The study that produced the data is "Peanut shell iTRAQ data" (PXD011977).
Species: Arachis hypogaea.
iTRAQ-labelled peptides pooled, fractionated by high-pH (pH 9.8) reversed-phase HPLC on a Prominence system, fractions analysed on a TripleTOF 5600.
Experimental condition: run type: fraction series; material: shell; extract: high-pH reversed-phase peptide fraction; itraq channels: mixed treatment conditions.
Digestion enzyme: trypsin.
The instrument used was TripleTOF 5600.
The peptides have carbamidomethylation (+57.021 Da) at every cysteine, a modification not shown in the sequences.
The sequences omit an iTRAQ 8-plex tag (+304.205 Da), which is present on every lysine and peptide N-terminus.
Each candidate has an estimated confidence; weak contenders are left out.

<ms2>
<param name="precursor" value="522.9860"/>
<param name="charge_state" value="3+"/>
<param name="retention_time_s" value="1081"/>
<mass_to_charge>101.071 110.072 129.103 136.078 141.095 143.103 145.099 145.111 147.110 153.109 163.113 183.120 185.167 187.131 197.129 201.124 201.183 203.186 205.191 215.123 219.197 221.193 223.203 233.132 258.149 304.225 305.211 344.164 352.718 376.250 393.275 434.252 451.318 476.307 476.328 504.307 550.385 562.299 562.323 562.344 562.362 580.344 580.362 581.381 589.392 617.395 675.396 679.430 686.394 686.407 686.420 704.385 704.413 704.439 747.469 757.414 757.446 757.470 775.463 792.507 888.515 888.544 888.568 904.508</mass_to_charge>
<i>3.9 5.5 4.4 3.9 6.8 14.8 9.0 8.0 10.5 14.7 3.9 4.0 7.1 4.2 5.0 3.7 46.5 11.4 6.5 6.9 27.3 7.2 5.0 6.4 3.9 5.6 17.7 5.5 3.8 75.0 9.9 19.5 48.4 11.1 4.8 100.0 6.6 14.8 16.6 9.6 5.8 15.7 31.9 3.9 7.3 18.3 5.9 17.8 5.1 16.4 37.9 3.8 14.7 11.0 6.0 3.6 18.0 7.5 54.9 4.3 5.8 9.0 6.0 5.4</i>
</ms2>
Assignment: AQISALVEK, 0.99
Mods: only the fixed ones
Elemental formula: C56[13C]14H123N17[15N]2O20
Precursor error: -15.3 ppm
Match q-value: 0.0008
Annotated peaks: 101.071 [imm(Q)], 201.124 [internal IS], 305.211 [cleaved tag], 376.250 [b1], 451.318 [y1], 476.307 [a2], 504.307 [b2], 562.344 [y2-18], 580.362 [y2], 589.392 [a3], 617.395 [b3], 679.430 [y3], 686.420 [b4-18], 747.469 [a5], 757.446 [b5-18], 775.463 [b5], 792.507 [y4], 888.544 [b6]